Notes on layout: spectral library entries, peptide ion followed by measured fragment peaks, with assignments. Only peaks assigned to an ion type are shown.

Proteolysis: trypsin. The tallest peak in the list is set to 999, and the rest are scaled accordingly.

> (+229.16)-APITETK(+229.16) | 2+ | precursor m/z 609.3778
230.170 999 (intact tag)
917.548 359 (y6)
606.362 321 (y3)
301.205 180 (b1)
273.208 175 (a1)
707.413 169 (y4)
820.493 159 (y5)
477.315 126 (y2)
398.260 119 (b2)
600.372 82 (p-18(2+))
741.423 64 (b5)
Reliability: highly likely, 95%

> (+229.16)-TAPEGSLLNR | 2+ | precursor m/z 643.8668
175.118 999 (y1)
230.170 573 (intact tag)
885.482 313 (b7)
158.092 294 (y1-17)
659.383 156 (y6)
956.508 149 (y9)
331.216 90 (b1)
402.253 89 (b2)
628.346 81 (b4)
272.135 78 (y2-17)
754.394 72 (b6-18)
788.421 64 (y7)
112.085 60 (R-17 immonium)
857.488 47 (a7)
157.109 41 (y1-18)
Reliability: almost certain, 99%